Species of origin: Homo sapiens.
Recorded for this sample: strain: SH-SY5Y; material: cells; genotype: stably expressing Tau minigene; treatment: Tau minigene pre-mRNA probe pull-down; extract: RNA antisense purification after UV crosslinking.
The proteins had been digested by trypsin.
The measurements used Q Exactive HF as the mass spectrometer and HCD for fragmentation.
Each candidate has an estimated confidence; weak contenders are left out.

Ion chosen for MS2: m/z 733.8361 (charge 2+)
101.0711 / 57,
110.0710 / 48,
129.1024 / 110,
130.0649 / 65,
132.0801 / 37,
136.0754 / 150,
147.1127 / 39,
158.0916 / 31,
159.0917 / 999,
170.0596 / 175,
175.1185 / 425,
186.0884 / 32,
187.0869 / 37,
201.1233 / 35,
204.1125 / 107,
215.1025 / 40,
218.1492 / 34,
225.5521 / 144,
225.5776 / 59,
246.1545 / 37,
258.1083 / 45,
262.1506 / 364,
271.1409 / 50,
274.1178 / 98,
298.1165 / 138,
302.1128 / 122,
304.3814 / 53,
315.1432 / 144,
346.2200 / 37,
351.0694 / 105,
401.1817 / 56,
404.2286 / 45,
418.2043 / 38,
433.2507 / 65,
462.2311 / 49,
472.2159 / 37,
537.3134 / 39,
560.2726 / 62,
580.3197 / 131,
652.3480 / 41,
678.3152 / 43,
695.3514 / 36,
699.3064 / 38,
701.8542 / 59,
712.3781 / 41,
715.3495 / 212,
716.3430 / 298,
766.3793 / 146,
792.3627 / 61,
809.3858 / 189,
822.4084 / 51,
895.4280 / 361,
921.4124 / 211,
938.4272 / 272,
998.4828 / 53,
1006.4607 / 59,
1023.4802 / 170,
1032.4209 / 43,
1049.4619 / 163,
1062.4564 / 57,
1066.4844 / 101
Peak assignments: 101.07 Imm-Q | 158.09 y1-NH3 | 159.09 Imm-W | 175.12 y1 | 215.10 b2 | 258.11 internal QE | 274.12 internal DW-CO | 302.11 internal DW | 315.14 internal WQ | 346.22 y2 | 401.18 b3 | 433.25 y3 | 580.32 y4 | 678.32 y5-NH3 | 695.35 y5 | 792.36 y6-NH3 | 809.39 y6 | 921.41 y7-NH3 | 938.43 y7 | 1049.46 y8-NH3 | 1066.48 y8
Ranked matches:
#1 VDWQENDFSK(carb)R (confidence 0.90)
Modifications: carbamylation on K10
Chemical formula: C63H91N19O22
Bond coverage: 9 of 10
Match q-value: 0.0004
Protein: Acetyl-CoA carboxylase 1 (ACACA, Q13085)
Location: 267-277
Organism: Homo sapiens
Measured neutral mass: 1465.658 Da
Stretches of unproven order: V1-D2